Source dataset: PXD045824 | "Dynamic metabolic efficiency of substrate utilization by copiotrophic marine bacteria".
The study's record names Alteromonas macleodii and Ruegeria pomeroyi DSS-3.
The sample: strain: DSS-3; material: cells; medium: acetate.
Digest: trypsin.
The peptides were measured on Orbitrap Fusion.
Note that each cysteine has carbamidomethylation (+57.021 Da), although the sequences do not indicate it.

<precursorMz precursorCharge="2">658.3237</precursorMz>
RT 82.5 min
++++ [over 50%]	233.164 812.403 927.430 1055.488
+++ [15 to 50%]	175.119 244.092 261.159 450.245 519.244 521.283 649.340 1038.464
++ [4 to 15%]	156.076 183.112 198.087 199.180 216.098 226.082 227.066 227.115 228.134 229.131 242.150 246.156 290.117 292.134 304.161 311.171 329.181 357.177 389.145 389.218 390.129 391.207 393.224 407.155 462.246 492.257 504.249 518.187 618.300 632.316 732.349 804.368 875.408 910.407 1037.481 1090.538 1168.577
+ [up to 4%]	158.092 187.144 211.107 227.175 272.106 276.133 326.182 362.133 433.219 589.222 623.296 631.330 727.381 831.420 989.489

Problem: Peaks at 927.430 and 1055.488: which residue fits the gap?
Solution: It works out to 128.058, which fits glutamine (Q) (residue mass 128.059).

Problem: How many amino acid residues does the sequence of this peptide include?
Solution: It contains 11 residues.

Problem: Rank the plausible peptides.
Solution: FLQDYQAGFAR
Estimated confidence: almost certain, 99%
Other candidates: -

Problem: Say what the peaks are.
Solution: 175.12 [y(1)], 246.16 [y(2)], 393.22 [y(3)], 450.25 [y(4)], 521.28 [y(5)], 649.34 [y(6)], 812.40 [y(7)], 927.43 [y(8)], 1055.49 [y(9)], 1168.58 [y(10)], 261.16 [b(2)], 389.22 [b(3)], 504.25 [b(4)], 158.09 [y(1)-17], 229.13 [y(2)-17], 433.22 [y(4)-17], 632.32 [y(6)-17], 910.41 [y(8)-17], 1037.48 [y(9)-18], 1038.46 [y(9)-17], 519.24 [y(9)-18^2], 233.16 [a(2)], 216.10 [int. QD-28], 242.15 [int. LQ], 244.09 [int. QD], 276.13 [int. AGF], 357.18 [int. LQD], 407.16 [int. QDY]